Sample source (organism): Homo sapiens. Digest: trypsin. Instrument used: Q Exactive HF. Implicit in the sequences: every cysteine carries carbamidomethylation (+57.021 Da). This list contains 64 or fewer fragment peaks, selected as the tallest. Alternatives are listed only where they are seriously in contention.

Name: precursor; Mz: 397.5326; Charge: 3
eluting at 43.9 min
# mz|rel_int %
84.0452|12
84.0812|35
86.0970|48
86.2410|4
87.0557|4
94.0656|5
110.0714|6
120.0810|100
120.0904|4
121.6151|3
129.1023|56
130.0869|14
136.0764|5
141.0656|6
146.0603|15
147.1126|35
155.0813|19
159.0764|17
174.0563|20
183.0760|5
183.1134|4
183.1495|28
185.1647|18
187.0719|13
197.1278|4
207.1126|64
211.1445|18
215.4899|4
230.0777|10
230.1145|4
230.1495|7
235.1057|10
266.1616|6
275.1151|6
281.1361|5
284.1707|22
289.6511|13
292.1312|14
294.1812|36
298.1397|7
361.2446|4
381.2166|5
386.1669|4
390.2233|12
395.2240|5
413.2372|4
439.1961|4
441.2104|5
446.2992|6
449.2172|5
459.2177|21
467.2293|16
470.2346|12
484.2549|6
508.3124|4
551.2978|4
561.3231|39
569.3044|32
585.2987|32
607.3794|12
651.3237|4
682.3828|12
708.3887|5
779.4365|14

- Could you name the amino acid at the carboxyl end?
  K (lysine).

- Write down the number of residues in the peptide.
  Length: 9 residues.

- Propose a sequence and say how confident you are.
  TKNDFTW(+3.99)FK
Estimated probability: 90%

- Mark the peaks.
  84.0812  imm. K-NH3
87.0557  imm. N
120.0810  imm. F
129.1023  y(1)-H2O
130.0869  y(1)-NH3
147.1126  y(1)
230.1145  b(4)++
230.1495  b(2)
294.1812  y(2)
439.1961  internal FTW(+3.99)
441.2104  b(4)-H2O
459.2177  b(4)
467.2293  y(3)-NH3
484.2549  y(3)
585.2987  y(4)

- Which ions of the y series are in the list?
  y1, y2, y3 and y4.

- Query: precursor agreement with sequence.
  The error is -0.7 ppm, given a calculated m/z of 397.5329.

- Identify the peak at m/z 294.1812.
  The peak at m/z 294.1812 comes from y(2), that is, the last 2 residues (FK), charge 1+.

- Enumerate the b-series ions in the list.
  b2 and b4.